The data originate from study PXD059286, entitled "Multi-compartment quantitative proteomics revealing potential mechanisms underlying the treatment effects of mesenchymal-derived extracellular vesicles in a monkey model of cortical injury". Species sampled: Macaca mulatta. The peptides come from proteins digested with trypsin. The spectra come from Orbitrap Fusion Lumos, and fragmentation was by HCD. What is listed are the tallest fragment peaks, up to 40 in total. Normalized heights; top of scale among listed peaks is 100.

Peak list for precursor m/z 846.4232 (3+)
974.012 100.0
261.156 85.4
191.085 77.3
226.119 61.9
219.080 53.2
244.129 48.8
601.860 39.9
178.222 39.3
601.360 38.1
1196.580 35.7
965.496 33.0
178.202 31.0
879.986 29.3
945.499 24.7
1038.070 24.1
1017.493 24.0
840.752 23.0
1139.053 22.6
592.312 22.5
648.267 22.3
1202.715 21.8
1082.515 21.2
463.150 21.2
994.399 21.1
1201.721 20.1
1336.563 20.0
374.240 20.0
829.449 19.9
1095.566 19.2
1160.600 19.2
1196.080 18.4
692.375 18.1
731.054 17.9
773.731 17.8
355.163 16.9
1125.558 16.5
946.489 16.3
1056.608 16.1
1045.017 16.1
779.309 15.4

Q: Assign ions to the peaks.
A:
261.156: y2
374.240: y3
592.312: y5
1201.721: y11
601.360: y11^2+
829.449: y15^2+
879.986: y16^2+
945.499: y17^2+
974.012: y18^2+
1038.070: y19^2+
1095.566: y20^2+
773.731: y21^3+
219.080: b2
463.150: b4
648.267: b6
779.309: b7
994.399: b9
1336.563: b12
1082.515: b20^2+
1139.053: b21^2+
1196.080: b22^2+
244.129: y2-NH3
965.496: y18-NH3^2+
191.085: a2
840.752: precursor-NH3^3+
601.860: y11^2+ iso1
1196.580: b22^2+ iso1
1202.715: y11 iso1

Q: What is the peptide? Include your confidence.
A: SMEDKGMTNINDGLLRGISMLNK
Conf.: confident